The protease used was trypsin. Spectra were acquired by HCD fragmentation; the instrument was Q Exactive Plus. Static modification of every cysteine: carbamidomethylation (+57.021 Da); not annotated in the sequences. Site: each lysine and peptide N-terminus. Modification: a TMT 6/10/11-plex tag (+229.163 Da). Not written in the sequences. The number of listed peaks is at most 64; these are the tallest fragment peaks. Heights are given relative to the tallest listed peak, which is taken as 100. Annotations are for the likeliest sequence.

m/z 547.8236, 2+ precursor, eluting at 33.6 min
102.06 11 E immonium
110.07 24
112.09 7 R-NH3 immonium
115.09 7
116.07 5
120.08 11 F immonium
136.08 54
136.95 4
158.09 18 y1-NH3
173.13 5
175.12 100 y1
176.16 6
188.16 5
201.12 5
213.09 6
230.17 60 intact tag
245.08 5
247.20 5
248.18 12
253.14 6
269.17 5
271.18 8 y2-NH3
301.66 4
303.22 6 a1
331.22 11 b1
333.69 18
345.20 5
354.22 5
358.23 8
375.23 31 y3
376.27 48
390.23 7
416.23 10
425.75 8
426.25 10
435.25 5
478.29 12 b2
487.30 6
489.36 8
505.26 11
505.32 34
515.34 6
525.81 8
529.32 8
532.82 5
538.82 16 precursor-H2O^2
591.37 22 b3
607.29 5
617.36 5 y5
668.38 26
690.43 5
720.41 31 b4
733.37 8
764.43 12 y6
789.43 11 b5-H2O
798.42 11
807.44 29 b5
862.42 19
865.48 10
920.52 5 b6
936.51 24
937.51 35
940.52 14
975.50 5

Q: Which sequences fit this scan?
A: TFIESIR (99%)
Apparently also in the isolation window: QM[+15.9949]LDELYEK, 3+, precursor 548.30. Ions: 376.27: y1, 505.26: b2, 505.32: y2, 668.38: y3, 733.37: b4, 862.42: b5, 975.50: b6